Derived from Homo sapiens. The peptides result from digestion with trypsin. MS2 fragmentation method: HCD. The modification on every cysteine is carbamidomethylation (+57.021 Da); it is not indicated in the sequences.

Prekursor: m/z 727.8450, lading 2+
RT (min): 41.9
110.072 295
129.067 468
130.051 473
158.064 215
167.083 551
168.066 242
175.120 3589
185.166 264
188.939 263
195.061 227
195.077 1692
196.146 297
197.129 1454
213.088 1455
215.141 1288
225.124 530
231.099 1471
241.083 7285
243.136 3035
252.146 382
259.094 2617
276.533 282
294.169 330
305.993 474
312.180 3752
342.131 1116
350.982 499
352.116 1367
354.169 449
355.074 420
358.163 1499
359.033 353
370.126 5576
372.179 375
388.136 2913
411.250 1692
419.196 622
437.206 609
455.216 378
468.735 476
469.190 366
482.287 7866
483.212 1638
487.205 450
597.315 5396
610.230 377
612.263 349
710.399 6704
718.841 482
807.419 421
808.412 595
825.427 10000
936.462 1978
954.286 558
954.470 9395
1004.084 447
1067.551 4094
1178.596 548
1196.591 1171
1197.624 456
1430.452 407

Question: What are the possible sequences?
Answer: Q(deam)EELEDLDAVHR
Confidence: 99%
Other candidates: -

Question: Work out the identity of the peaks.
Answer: 110.072 = immonium H; 175.120 = y(1); 215.141 = internal-EL-CO; 225.124 = internal-EL-H2O; 231.099 = a(2); 241.083 = b(2)-H2O; 243.136 = internal-EL; 259.094 = b(2); 294.169 = y(2)-H2O; 312.180 = y(2); 354.169 = internal-EEL-H2O; 358.163 = internal-LED; 370.126 = b(3)-H2O; 372.179 = internal-EEL; 388.136 = b(3); 411.250 = y(3); 468.735 = y(8)-H2O²⁺; 482.287 = y(4); 483.212 = b(4)-H2O; 487.205 = internal-ELED; 597.315 = y(5); 710.399 = y(6); 718.841 = parent-H2O²⁺; 807.419 = y(7)-H2O; 825.427 = y(7); 936.462 = y(8)-H2O; 954.470 = y(8); 1067.551 = y(9); 1178.596 = y(10)-H2O; 1196.591 = y(10)

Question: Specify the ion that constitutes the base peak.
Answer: Peak m/z 825.427 -> y(7): the last 7 residues (DLDAVHR), charge 1+.

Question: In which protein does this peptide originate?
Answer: Dynein regulatory complex protein 10 (IQCD, Q96DY2), residues 345 to 356.